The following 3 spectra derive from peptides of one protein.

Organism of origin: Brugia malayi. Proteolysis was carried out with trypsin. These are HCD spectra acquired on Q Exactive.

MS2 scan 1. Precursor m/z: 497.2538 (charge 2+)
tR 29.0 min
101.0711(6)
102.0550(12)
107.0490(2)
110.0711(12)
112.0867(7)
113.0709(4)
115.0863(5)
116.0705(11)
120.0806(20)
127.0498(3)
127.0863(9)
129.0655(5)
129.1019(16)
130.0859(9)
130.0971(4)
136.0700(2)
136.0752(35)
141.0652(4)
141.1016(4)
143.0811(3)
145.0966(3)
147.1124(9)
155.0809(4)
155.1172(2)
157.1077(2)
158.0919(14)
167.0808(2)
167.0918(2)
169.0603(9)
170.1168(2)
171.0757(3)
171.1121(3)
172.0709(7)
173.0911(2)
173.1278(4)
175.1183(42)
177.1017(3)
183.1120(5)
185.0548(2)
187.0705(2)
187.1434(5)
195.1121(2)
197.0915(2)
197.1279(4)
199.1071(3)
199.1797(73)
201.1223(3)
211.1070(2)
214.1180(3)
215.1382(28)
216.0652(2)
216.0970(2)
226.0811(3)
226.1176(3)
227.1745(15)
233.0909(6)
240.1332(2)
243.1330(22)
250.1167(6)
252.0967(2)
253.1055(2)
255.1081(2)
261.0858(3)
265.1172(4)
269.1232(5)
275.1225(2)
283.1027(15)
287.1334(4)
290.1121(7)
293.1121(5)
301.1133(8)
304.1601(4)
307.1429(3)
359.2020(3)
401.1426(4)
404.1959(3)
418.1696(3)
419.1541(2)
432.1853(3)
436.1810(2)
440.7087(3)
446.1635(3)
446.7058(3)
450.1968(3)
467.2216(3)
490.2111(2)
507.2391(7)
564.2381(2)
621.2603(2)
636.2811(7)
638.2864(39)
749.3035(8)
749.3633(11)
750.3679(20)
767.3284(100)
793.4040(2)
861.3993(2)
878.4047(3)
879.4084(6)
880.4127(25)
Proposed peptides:
#1 IIEGNYER, very strong, 99%
Peaks accounted for: 102.06 imm E | 112.09 imm R-NH3 | 136.08 imm Y | 157.11 y1-H2O | 158.09 y1-NH3 | 169.06 internal EG-H2O | 172.07 internal GN | 175.12 y1 | 187.07 internal EG | 199.18 a2 | 215.14 internal IE-CO | 227.17 b2 | 243.13 internal IE | 265.12 internal YE-CO | 283.10 internal EGN-H2O | 287.13 y2-NH3 | 293.11 internal YE | 301.11 internal EGN | 304.16 y2 | 440.71 y7^2+ | 450.20 y3-NH3 | 467.22 y3 | 564.24 y4-NH3 | 621.26 y5-NH3 | 638.29 y5 | 767.33 y6 | 880.41 y7

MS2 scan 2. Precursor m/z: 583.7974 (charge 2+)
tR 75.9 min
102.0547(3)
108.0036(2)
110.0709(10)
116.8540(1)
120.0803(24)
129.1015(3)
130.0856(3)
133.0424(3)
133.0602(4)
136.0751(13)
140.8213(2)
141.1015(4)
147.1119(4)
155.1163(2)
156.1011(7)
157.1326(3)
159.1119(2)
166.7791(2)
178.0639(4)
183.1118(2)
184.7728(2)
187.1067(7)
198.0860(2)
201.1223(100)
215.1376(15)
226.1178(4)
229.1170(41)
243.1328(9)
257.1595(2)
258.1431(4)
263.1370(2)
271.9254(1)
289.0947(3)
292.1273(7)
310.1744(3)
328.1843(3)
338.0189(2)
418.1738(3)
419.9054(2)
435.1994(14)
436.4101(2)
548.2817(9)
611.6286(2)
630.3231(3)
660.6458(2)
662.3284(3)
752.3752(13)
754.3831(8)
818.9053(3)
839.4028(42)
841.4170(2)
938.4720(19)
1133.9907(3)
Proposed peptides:
#1 DIVSGFIC[+57.0215]QK, very strong, 99%
Peaks accounted for: 120.08 imm F | 129.10 y1-H2O | 130.09 y1-NH3 | 133.04 imm C(cam) | 147.11 y1 | 159.11 internal VS-CO | 187.11 internal VS | 201.12 a2 | 229.12 b2 | 257.16 y2-H2O | 258.14 y2-NH3 | 289.09 internal C[+57.0215]Q | 292.13 internal SGF | 310.17 b3-H2O | 328.18 b3 | 418.17 y3-NH3 | 435.20 y3 | 548.28 y4 | 752.38 y6 | 839.40 y7 | 938.47 y8

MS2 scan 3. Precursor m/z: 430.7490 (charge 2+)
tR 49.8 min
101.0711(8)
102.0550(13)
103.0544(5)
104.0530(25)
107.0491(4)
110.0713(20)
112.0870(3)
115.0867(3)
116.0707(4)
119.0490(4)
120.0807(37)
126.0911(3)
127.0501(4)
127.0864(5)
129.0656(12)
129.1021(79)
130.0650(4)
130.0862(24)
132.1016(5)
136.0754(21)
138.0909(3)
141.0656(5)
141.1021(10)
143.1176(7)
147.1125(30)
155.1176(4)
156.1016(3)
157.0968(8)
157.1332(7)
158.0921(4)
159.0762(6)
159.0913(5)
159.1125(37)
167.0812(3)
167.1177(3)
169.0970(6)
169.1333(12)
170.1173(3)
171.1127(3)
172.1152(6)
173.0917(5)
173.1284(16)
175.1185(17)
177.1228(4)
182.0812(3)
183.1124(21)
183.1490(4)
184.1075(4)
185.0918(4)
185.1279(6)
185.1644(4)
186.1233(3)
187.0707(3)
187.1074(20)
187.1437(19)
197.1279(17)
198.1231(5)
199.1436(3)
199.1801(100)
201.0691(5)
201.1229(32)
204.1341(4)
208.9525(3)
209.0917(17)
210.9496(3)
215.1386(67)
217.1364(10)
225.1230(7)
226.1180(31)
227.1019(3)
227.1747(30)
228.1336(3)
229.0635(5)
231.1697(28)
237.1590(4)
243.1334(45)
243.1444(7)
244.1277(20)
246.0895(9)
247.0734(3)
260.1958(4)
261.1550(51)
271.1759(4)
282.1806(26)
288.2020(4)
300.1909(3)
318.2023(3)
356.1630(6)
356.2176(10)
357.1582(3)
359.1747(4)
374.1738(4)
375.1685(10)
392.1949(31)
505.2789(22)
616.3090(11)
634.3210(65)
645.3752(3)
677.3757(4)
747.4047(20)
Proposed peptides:
#1 LLEIMNK, very strong, 99%
Peaks accounted for: 102.06 imm E | 104.05 imm M | 129.10 y1-H2O | 130.09 y1-NH3 | 147.11 y1 | 199.18 a2 | 227.17 b2 | 243.14 y2-H2O | 244.13 y2-NH3 | 261.16 y2 | 356.16 internal EIM-H2O | 356.22 b3 | 359.17 internal IMN | 374.17 internal EIM | 375.17 y3-NH3 | 392.19 y3 | 505.28 y4 | 616.31 y5-H2O | 634.32 y5 | 747.40 y6

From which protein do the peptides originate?
Uridine 5'-monophosphate synthase (bma-umps-1, A0A0J9Y162).

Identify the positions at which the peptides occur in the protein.
IIEGNYER (110-117), LLEIMNK (236-242), DIVSGFICQK (391-400).

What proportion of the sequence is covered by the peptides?
They cover 5% of the protein, 25 of its 477 residues.